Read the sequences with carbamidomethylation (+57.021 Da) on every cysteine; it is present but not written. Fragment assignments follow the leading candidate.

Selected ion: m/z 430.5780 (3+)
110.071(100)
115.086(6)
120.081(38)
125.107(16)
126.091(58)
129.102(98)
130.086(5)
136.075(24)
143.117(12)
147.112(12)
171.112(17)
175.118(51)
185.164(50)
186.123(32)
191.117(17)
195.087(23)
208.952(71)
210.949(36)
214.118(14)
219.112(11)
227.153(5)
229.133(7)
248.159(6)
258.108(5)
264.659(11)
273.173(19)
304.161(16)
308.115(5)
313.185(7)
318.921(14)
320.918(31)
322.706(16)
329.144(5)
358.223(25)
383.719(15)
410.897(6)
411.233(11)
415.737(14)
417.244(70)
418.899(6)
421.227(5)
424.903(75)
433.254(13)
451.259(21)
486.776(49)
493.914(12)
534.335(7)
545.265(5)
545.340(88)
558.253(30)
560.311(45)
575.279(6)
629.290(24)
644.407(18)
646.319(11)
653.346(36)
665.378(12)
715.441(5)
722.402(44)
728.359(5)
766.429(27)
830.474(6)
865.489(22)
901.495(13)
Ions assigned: 120.081 immonium F, 143.117 a1, 171.112 b1, 175.118 y1, 191.117 internal-FA-CO, 219.112 internal-FA, 258.108 internal-AAD, 264.659 y4-NH3²⁺, 273.173 y4²⁺, 304.161 y2, 322.706 y5²⁺, 329.144 internal-AADA, 358.223 y6²⁺, 415.737 y7²⁺, 417.244 y3, 424.903 p-NH3³⁺, 451.259 y8²⁺, 486.776 y9²⁺, 545.340 y4, 558.253 b5-NH3, 560.311 y10²⁺, 575.279 b5, 629.290 b6-NH3, 644.407 y5, 646.319 b6, 715.441 y6, 728.359 b7-NH3, 830.474 y7
Proposed sequence: (+42.01)-KFAADAVKLER (confident)
PTMs: acetylation on the N-terminus
Formula: C58H96N16O17
Monoisotopic mass: 1288.7139 Da
Mass error: -1.4 ppm
Matched intensity: 45%
Bond coverage: 10 of 10
Source protein: Transaldolase (TALDO1, P37837)
Taxon: Homo sapiens
Precursor neutral mass: 1288.712 Da
Order taken from the database: none

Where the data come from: Material from Homo sapiens was analysed. Digest: trypsin. Dissociation method: HCD.